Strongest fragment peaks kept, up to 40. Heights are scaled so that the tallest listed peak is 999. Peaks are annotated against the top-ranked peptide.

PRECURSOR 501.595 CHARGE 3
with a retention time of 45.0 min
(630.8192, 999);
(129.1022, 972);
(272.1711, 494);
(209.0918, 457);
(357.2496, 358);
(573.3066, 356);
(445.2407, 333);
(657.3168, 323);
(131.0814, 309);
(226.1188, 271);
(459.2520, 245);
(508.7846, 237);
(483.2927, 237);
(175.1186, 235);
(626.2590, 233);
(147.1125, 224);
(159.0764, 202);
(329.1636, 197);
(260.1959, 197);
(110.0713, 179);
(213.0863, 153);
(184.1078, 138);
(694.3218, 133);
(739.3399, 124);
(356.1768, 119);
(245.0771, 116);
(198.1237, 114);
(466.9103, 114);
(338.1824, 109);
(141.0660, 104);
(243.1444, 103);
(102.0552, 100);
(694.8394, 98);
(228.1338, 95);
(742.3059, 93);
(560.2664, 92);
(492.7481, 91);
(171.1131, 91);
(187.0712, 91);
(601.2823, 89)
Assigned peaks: y1 +R 175.12 | y7++ 459.25 | y8++ +V 508.78 | y9++ +E 573.31 | y10++ +D 630.82 | b2 +NK 243.14 | b2-NH3 226.12 | imm E 102.06
Peptide call: NKDEVPVNEFRR
Assignment confidence: 0.90
Elemental formula: C64H103N21O21
Theoretical neutral mass: 1501.7637 Da
Share of listed intensity explained: 28%
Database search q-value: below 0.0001
Measured neutral mass: 1501.763 Da

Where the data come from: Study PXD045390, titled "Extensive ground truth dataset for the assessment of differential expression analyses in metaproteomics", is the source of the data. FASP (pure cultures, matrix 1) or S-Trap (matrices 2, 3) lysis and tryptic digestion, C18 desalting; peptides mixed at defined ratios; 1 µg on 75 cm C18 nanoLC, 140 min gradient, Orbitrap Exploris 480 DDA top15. Digestion enzyme: trypsin. Instrument = Orbitrap Exploris 480; fragmentation = HCD.